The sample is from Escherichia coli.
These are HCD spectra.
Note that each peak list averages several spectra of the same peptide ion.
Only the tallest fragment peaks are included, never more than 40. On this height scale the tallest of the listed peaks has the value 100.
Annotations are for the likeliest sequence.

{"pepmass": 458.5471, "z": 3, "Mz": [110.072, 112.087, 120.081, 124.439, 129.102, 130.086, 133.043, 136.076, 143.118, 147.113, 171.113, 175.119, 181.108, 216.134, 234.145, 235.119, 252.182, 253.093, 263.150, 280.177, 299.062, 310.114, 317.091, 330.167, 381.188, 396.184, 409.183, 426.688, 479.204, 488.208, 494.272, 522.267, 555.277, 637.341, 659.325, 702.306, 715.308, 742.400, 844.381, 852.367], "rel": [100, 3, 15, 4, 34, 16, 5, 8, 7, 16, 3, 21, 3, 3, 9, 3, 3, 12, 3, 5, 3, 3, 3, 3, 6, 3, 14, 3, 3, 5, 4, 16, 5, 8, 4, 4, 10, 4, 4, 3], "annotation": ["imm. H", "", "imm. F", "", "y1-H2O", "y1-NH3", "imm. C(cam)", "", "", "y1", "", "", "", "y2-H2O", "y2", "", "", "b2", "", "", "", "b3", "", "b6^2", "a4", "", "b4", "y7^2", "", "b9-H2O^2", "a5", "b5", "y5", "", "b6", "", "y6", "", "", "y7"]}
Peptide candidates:
- HDGVLHC[Carbamidomethyl]SSFSK	99%
Modified residues: carbamidomethylation on C7
Elemental formula: C58H88N18O19S
Matched intensity: 76%
Bonds covered: 8 of 11
Source protein: Uncharacterized HTH-type transcriptional regulator YdcR (ydcR, P77730)
Position in protein: 301-312
Organism: Escherichia coli
Residues the ladder does not order: H1-D2, S8-F10